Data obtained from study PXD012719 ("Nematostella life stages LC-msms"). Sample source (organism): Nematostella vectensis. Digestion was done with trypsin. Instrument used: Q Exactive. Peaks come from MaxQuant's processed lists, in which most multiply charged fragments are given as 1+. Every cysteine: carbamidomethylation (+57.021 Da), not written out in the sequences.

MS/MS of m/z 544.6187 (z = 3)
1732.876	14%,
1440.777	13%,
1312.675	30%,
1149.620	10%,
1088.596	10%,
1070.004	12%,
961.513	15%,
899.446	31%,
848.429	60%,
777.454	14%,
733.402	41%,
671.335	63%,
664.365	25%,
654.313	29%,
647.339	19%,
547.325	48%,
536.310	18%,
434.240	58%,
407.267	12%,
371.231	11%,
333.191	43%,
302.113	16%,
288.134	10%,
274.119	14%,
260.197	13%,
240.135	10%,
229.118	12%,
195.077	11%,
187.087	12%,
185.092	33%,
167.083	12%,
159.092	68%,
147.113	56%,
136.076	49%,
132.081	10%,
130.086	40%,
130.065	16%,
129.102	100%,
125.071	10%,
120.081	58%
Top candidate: KLENGEIDWLTWK, secure
Mods: none
Formula: C76H114N18O22
Order taken from the database: K1-E3, N4-E6
Peak labels:
1732.876	14% (?),
1440.777	13% (?),
1312.675	30% (?),
1149.620	10% (?),
1088.596	10% (?),
1070.004	12% (?),
961.513	15% (y7),
899.446	31% (b8),
848.429	60% (y6),
777.454	14% (?),
733.402	41% (y5),
671.335	63% (b6),
664.365	25% (?),
654.313	29% (b6-NH3),
647.339	19% (?),
547.325	48% (y4),
536.310	18% (?),
434.240	58% (y3),
407.267	12% (?),
371.231	11% (b3),
333.191	43% (y2),
302.113	16% (DW internal),
288.134	10% (TW internal),
274.119	14% (DW-CO internal),
260.197	13% (?),
240.135	10% (?),
229.118	12% (ID internal),
195.077	11% (?),
187.087	12% (?),
185.092	33% (?),
167.083	12% (?),
159.092	68% (imm. W),
147.113	56% (y1),
136.076	49% (?),
132.081	10% (?),
130.086	40% (y1-NH3),
130.065	16% (?),
129.102	100% (y1-H2O),
125.071	10% (?),
120.081	58% (?)